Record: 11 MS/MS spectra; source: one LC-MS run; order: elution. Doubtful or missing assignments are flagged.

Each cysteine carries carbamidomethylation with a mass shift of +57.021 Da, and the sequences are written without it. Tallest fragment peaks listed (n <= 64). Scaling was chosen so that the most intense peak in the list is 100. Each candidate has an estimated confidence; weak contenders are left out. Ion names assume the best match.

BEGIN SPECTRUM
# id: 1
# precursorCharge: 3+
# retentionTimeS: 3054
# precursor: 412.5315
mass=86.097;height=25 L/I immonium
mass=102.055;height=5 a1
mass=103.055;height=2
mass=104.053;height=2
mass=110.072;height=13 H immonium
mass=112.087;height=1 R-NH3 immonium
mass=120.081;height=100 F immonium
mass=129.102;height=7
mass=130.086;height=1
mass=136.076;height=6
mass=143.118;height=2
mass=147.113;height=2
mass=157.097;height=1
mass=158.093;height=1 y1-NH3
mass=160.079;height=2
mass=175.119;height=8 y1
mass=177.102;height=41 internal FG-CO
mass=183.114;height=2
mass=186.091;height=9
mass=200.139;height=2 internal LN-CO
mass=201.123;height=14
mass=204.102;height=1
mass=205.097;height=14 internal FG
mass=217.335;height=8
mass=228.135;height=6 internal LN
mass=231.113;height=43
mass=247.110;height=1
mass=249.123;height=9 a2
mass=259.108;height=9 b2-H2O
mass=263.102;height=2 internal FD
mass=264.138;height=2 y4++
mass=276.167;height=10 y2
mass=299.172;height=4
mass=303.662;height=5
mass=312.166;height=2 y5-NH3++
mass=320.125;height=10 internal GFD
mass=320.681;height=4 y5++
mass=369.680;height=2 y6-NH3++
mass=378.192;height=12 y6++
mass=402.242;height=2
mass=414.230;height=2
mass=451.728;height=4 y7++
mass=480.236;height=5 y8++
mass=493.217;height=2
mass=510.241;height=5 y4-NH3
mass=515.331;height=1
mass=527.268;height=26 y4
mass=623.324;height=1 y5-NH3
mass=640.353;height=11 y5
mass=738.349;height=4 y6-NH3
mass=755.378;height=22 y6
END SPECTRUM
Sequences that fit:
1) EFGFDLNHTR	99%
Mods: none
Mass error: -0.3 ppm
Intensity explained: 75%
Bonds covered: 7 of 9
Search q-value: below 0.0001
From protein: DUF4071 domain-containing protein (SMU_606, Q8DV93)
Measured neutral mass: 1234.573 Da
Order not fixed by the main ion series: E1-F2, N7-H8

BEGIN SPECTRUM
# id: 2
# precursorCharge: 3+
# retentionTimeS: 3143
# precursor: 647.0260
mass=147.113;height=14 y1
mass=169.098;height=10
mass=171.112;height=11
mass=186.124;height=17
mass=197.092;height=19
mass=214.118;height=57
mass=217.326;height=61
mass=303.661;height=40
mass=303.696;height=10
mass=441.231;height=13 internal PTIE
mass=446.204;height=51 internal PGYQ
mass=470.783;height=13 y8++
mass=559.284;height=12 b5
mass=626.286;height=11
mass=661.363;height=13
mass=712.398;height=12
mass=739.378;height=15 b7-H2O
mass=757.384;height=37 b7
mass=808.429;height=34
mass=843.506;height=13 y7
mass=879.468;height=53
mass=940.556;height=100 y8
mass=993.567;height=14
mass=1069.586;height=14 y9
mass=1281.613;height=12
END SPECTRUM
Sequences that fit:
1) IPGYQPTIEPNNLQVKK	90%
Mods: none
Mass error: -0.7 ppm
Intensity explained: 43%
Bonds covered: 6 of 16
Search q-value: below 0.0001
From protein: Acetolactate synthase (IGS65_006660, A0AAX1K113)
Measured neutral mass: 1938.056 Da
Order not fixed by the main ion series: I1-Q5, P6-T7, N11-K16

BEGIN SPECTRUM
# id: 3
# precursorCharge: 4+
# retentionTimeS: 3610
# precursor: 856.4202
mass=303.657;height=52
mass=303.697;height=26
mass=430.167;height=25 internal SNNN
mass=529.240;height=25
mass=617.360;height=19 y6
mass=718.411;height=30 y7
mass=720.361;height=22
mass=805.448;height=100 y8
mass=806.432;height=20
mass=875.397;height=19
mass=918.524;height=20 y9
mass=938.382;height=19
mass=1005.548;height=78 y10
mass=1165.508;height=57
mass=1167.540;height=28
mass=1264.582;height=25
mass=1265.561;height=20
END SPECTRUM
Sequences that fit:
1) AQQSSSSQSNNNQPPKFEM[+15.9949]TPISLSTAQTVAK	60%
2) other	40%
Measured neutral mass: 3421.652 Da

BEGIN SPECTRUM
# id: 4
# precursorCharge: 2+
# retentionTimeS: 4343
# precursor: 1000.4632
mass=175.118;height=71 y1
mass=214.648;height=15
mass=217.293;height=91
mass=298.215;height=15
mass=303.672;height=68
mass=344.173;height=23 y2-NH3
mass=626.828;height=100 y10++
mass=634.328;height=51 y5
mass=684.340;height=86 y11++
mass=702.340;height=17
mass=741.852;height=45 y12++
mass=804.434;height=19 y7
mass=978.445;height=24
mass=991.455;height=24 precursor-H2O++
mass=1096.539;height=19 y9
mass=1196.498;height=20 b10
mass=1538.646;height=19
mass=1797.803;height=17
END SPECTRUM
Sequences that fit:
1) GLMTDDDRYEAVTATWR	90%
Mods: none
Mass error: +0.7 ppm
Intensity explained: 63%
Bonds covered: 7 of 16
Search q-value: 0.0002
From protein: DNA-directed RNA polymerase subunit beta' (rpoC, Q8DS47)
Measured neutral mass: 1998.912 Da
Order not fixed by the main ion series: G1-D5, Y9-E10, A11-V12, T13-W16

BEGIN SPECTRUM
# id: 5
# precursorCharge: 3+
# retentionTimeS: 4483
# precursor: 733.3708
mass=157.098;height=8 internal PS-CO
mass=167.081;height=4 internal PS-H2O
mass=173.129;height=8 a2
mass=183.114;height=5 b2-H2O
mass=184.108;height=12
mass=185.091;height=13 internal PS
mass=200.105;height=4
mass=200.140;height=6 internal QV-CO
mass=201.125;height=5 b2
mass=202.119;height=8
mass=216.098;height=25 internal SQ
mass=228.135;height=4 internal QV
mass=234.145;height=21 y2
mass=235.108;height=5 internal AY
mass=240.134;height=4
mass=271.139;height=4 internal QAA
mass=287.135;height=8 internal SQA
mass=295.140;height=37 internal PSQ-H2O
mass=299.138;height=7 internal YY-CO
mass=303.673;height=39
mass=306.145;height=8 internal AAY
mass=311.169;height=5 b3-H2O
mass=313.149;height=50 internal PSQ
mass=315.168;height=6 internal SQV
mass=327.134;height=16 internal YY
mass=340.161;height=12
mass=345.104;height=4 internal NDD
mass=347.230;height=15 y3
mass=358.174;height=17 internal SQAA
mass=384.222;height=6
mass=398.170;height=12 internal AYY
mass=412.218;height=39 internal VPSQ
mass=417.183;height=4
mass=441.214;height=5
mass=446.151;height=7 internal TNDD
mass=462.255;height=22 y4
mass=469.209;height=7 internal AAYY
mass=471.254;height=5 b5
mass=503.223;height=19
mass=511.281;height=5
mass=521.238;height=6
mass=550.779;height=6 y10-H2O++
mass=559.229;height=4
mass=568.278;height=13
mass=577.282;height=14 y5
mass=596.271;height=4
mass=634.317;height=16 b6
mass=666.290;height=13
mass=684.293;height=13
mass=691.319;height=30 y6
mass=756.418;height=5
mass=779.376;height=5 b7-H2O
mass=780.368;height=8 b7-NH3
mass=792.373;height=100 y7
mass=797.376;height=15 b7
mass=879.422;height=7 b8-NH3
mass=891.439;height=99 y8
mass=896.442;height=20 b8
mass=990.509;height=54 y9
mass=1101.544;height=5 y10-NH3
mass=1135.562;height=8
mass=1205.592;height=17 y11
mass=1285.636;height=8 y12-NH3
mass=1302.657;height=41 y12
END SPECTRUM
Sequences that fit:
1) ISQAAYYVPSQVVTNDDLSK	99%
Mods: none
Mass error: +0.1 ppm
Intensity explained: 81%
Bonds covered: 14 of 19
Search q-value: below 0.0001
From protein: Beta-ketoacyl-[acyl-carrier-protein] synthase III (fabH, Q8DSN2)
Measured neutral mass: 2197.091 Da
Order not fixed by the main ion series: I1-S2, Q3-A5, S10-Q11, S19-K20

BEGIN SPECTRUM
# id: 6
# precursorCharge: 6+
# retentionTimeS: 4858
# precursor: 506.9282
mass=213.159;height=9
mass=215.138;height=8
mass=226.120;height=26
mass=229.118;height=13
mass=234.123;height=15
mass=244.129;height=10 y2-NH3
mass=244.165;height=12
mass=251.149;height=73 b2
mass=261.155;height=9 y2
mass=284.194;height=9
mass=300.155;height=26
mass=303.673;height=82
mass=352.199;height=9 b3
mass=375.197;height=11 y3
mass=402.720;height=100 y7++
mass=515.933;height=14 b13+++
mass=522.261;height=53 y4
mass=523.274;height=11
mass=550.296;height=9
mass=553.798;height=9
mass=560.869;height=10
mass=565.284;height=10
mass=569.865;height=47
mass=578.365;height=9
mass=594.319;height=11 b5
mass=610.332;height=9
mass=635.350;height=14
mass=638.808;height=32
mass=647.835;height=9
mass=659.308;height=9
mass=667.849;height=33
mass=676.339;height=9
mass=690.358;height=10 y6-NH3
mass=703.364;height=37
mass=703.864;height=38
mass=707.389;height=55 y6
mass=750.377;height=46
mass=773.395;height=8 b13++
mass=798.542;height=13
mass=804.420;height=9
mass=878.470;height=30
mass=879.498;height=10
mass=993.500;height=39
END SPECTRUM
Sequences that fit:
1) LHTELLKEDTLHDFYTLYPGKFNNK	90%
Mods: none
Mass error: -4.5 ppm
Intensity explained: 36%
Bonds covered: 9 of 24
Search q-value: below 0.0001
From protein: Alpha-1,4 glucan phosphorylase (IGS65_001035, A0AAX1K3M9)
Measured neutral mass: 3035.526 Da
Order not fixed by the main ion series: L1-H2, E4-L5, L6-D13, F14-Y18, G20-K21, N24-K25

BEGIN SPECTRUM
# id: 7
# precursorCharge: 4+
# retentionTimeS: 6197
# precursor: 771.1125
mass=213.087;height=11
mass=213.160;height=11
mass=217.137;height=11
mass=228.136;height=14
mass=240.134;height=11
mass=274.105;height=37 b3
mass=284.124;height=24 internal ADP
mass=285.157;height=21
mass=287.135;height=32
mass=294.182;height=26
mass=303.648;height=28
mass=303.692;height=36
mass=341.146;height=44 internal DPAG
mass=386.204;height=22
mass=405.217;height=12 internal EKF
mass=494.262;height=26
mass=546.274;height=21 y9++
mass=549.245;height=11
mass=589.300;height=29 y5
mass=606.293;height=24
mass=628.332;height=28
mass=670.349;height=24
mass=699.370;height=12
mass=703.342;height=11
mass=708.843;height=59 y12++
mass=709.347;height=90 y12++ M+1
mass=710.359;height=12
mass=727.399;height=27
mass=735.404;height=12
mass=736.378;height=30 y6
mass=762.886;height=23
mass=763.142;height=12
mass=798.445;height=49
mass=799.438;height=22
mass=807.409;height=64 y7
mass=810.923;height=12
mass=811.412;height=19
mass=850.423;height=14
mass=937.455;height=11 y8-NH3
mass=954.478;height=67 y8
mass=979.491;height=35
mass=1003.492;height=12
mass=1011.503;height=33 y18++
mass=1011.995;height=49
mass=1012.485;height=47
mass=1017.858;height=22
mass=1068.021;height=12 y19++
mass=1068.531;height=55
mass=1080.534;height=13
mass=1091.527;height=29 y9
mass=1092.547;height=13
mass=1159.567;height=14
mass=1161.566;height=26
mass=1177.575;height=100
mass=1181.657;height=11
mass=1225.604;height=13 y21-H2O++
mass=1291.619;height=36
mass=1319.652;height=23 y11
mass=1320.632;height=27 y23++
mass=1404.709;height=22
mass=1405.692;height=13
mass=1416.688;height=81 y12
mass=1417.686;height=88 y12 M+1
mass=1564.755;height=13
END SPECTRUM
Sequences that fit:
1) SADPAGDFWLGSGEKFPPMHFAFNAQTR	90%
Mods: none
Mass error: -1.0 ppm
Intensity explained: 43%
Bonds covered: 11 of 27
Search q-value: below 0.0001
From protein: VOC family protein (IGS65_000360, A0AAX1K365)
Measured neutral mass: 3080.421 Da
Order not fixed by the main ion series: S1-D3, P4-A5, G6-W9, G11-F16, P18-M19, N24-R28

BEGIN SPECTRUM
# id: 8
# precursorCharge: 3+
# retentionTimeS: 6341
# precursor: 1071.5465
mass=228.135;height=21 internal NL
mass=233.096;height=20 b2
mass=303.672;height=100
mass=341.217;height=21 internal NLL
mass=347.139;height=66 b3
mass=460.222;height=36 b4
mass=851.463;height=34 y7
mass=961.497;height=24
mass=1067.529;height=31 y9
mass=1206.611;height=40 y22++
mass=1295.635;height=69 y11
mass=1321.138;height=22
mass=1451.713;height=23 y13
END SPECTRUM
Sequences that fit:
1) TMNLLEVPTKGSITFEGVDITDKSNDIFK	90%
Mods: none
Mass error: -4.5 ppm
Intensity explained: 71%
Bonds covered: 8 of 28
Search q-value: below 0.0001
From protein: Amino acid ABC transporter ATP-binding protein (IGS65_005115, A0AAX1K0P0)
Measured neutral mass: 3211.618 Da
Order not fixed by the main ion series: T1-M2, L5-V7, P8-E16, G17-V18, D19-I20, T21-D22, K23-K29

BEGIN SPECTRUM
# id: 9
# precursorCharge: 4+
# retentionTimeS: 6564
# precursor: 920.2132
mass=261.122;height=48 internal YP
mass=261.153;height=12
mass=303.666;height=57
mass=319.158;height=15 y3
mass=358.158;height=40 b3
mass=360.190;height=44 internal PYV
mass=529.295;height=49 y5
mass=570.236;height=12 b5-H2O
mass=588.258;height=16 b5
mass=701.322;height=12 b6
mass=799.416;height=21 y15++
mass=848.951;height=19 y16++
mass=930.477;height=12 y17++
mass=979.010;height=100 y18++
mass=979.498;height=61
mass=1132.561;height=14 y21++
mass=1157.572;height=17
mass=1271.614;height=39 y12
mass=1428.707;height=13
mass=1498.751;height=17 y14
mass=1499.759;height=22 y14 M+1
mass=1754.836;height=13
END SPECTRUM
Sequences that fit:
1) DLETEISKLQQESGYPYVVNIDTANRANPIDGK	90%
Mods: none
Mass error: +0.4 ppm
Intensity explained: 73%
Bonds covered: 12 of 32
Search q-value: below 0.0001
From protein: Ribonucleoside-diphosphate reductase (nrdE, A0AAX1K5T3)
Measured neutral mass: 3676.824 Da
Order not fixed by the main ion series: D1-E3, T4-E5, S7-E12, S13-Y15, N20-I21, D22-N28, P29-I30, D31-K33

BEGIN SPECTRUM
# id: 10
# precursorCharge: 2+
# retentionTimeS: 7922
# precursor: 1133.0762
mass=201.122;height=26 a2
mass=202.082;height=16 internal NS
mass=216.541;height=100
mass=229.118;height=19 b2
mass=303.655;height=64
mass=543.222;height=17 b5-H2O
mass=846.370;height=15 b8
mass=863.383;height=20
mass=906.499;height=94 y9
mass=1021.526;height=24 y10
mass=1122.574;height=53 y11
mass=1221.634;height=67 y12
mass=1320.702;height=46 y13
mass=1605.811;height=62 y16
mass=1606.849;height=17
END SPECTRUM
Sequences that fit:
1) DLMNSVADVVVTDGFTGNAVLK	90%
Mods: none
Mass error: +0.9 ppm
Intensity explained: 69%
Bonds covered: 8 of 21
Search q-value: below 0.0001
From protein: Phosphate acyltransferase (plsX, Q8DWL9)
Measured neutral mass: 2264.138 Da
Order not fixed by the main ion series: D1-L2, M3-V6, A7-D8, G14-K22

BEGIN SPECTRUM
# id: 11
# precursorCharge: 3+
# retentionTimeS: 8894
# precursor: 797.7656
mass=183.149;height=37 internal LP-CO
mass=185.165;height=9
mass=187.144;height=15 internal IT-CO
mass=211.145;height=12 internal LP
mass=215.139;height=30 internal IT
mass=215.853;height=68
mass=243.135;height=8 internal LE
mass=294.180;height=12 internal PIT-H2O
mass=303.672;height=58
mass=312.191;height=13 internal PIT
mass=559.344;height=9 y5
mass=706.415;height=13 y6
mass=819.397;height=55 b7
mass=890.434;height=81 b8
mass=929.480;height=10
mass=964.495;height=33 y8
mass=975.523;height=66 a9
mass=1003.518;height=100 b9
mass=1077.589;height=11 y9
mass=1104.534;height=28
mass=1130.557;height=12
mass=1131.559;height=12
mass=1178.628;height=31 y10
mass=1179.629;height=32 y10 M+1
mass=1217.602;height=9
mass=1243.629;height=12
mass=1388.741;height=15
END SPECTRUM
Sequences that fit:
1) ERGITFDALPITLEEFVEAIK	90%
Mods: none
Mass error: +0.7 ppm
Intensity explained: 71%
Bonds covered: 8 of 20
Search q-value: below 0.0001
From protein: Energy-coupling factor transporter ATP-binding protein EcfA2 (ecfA2, Q8DRS0)
Measured neutral mass: 2390.275 Da
Order not fixed by the main ion series: E1-D7, P10-I11, V17-K21

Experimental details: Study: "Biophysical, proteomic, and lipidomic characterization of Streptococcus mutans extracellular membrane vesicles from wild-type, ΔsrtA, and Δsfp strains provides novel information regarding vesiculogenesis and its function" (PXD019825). Organism of origin: Streptococcus mutans serotype C. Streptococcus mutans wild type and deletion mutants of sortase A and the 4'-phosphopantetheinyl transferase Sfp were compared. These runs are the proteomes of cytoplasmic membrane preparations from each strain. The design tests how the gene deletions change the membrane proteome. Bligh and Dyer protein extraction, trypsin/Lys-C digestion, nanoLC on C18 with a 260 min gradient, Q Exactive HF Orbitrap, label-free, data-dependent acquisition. Recorded for this sample: material: cytoplasmic membrane; medium: Terleckyj defined medium; genotype: wild type. Enzyme used for proteolysis: trypsin. The instrument in this experiment was Q Exactive HF.